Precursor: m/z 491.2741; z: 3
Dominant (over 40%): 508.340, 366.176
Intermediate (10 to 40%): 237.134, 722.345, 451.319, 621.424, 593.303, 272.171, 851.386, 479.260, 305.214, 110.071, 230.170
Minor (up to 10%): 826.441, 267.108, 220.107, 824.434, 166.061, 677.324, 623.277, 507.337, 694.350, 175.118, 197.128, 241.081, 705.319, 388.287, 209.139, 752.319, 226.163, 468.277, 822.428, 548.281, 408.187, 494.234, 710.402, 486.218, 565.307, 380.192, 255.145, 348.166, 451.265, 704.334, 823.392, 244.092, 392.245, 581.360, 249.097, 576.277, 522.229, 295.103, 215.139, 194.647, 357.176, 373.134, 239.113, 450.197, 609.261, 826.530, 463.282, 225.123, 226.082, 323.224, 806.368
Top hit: VHELNEEIGK[+304.2071]
Probability: 0.99
Modifications: a TMTpro tag on K10
Matched intensity: 72%
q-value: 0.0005
Fragment ions:
  508.340 y2
  366.176 b3
  237.134 b2
  722.345 b6
  451.319 y1
  621.424 y3
  593.303 b5
  851.386 b7
  479.260 b4
  305.214 intact tag
  110.071 Imm-H
  267.108 int HE
  694.350 a6
  705.319 b6-NH3
  209.139 a2
  226.163 y1++
  494.234 int HELN
  486.218 int ELNE
  565.307 a5
  380.192 int HEL
  348.166 b3-H2O
  451.265 a4
  704.334 b6-H2O
  823.392 a7
  244.092 int NE
  249.097 int HE-H2O
  576.277 b5-NH3
  357.176 int ELN
  373.134 int NEE
  239.113 int HE-CO
  226.082 int NE-H2O

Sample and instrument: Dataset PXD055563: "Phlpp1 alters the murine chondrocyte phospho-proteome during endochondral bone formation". The sample material stems from Mus musculus. Recorded for this sample: material: chondrocytes; extract: total protein (unenriched); fraction: 12. The proteins underwent trypsin digestion. Analysis was carried out on Orbitrap Fusion Lumos.